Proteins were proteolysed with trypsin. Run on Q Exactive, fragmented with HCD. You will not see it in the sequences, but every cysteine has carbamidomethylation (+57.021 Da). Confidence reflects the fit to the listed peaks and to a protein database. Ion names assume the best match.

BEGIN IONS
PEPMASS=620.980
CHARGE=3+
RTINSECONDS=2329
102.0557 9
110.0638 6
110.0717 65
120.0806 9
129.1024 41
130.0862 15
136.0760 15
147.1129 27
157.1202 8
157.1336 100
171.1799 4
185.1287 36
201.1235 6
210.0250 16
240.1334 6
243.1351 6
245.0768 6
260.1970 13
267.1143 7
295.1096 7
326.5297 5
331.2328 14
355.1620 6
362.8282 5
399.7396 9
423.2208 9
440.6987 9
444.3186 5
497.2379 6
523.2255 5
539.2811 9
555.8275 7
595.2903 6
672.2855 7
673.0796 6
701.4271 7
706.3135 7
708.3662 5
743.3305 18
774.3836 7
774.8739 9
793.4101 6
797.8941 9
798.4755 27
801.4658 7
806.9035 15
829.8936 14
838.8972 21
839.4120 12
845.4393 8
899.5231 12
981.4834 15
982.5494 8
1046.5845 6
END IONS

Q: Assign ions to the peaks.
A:
147.1129: y1
260.1970: y2
331.2328: y3
444.3186: y4
701.4271: y6
798.4755: y7
399.7396: y7++
899.5231: y8
774.3836: y13++
838.8972: y14++
185.1287: b2
129.1024: y1-H2O
130.0862: y1-NH3
708.3662: y12-NH3++
806.9035: y14-CH4SO++
829.8936: y14-H2O++
523.2255: b9-H2O++
157.1336: a2
243.1351: int LE
245.0768: int ED
355.1620: int PEQ
539.2811: int PEQLA
102.0557: imm(E)

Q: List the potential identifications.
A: ALEDEEKM(ox)TPEQLAIK
Match probability: 0.99